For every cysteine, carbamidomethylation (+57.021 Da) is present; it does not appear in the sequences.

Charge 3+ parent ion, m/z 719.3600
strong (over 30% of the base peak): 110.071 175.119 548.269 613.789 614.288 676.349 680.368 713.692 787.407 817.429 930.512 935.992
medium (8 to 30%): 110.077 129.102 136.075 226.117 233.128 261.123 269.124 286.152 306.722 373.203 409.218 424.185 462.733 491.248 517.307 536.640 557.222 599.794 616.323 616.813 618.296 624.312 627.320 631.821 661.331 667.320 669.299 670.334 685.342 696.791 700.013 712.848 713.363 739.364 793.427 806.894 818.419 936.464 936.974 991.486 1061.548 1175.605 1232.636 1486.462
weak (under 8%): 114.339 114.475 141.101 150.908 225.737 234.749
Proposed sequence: ERPAYAVHGNMLHYVKDR
Probability: 0.90
Other possibilities: none in contention
Mods: none; Elemental formula: C95H146N30O26S; Calculated mass: 2155.0745 Da; Mass error: -7.6 ppm; Matched intensity: 68%; Protein match: Coatomer subunit alpha (COPA, P53621); Position in protein: 322-339; Species: Homo sapiens
Interpreted peaks: 175.119 -> y_1, 517.307 -> y_4, 680.368 -> y_5, 817.429 -> y_6, 409.218 -> y_6(2+), 930.512 -> y_7, 1061.548 -> y_8, 1175.605 -> y_9, 616.813 -> y_10(2+), 685.342 -> y_11(2+), 624.312 -> y_16(3+), 676.349 -> y_17(3+), 286.152 -> b_2, 787.407 -> b_7, 462.733 -> b_8(2+), 491.248 -> b_9(2+), 548.269 -> b_10(2+), 613.789 -> b_11(2+), 670.334 -> b_12(2+), 991.486 -> b_17(2+), 269.124 -> b_2-NH3, 661.331 -> b_12-H2O(2+), 713.363 -> p-H2O(3+), 713.692 -> p-NH3(3+), 110.071 -> imm(H), 136.075 -> imm(Y), 614.288 -> b_11(2+)+i

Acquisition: Species sampled: Homo sapiens. Digestion of the proteins employed trypsin. Method used for fragmentation: HCD.